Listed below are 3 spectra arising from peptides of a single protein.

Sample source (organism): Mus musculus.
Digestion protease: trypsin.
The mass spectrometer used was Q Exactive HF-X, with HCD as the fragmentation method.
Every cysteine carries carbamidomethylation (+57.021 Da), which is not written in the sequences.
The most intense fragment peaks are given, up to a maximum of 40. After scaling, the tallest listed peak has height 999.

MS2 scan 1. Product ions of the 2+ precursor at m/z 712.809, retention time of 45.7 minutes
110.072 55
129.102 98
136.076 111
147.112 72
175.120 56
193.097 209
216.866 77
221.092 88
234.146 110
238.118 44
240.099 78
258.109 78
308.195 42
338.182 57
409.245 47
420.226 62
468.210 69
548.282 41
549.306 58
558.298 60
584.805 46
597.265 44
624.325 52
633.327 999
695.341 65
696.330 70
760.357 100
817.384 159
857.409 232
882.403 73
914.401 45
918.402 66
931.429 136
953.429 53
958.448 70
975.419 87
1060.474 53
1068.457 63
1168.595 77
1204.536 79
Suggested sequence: GYGSENGPDQWSK, confident, 99%
Matched peaks: [(129.102, "y1-18"), (136.076, "Y immonium"), (147.112, "y1"), (193.097, "a2"), (221.092, "b2"), (234.146, "y2"), (420.226, "y3"), (548.282, "y4"), (760.357, "y6"), (817.384, "y7"), (914.401, "y8-17"), (931.429, "y8"), (1060.474, "y9"), (1204.536, "y11")]

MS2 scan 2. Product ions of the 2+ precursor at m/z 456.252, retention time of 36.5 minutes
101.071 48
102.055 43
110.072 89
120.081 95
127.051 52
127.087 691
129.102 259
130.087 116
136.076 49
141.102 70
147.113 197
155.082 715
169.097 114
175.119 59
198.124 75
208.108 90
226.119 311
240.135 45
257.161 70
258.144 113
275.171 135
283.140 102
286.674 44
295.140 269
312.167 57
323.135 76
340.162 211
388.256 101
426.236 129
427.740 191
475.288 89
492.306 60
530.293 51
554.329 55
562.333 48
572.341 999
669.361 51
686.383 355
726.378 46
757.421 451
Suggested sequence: GPANPSLQK, confident, 99%
Matched peaks: [(101.071, "Q immonium"), (127.087, "a2"), (129.102, "y1-18"), (130.087, "y1-17"), (141.102, "internal PA-28"), (147.113, "y1"), (155.082, "b2"), (169.097, "internal PA"), (198.124, "a3"), (208.108, "b3-18"), (226.119, "b3"), (257.161, "y2-18"), (258.144, "y2-17"), (275.171, "y2"), (283.140, "internal PAN"), (286.674, "y5^2"), (312.167, "a4"), (323.135, "b4-17"), (340.162, "b4"), (388.256, "y3"), (426.236, "internal PSLQ"), (427.740, "y8^2"), (475.288, "y4"), (554.329, "y5-18"), (572.341, "y5"), (669.361, "y6-17"), (686.383, "y6"), (757.421, "y7")]

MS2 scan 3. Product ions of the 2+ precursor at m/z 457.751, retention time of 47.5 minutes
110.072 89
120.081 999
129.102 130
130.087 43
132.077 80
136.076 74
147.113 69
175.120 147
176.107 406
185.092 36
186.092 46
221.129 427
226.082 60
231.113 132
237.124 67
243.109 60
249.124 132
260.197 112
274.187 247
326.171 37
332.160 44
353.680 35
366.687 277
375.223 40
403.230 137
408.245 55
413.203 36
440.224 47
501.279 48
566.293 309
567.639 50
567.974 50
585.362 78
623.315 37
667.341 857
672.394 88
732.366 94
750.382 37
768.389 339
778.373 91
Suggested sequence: NQSPIDIK, confident, 99%
Matched peaks: [(129.102, "y1-18"), (130.087, "y1-17"), (147.113, "y1"), (226.082, "b2-17"), (243.109, "b2"), (260.197, "y2"), (375.223, "y3"), (585.362, "y5"), (672.394, "y6"), (750.382, "b7-18"), (768.389, "b7")]

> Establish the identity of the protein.
Carbonic anhydrase 1 (Ca1, P13634).

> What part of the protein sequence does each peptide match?
GYGSENGPDQWSK (7-19), NQSPIDIK (28-35), GPANPSLQK (152-160).

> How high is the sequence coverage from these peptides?
Sequence coverage: 30/261 residues, 11%.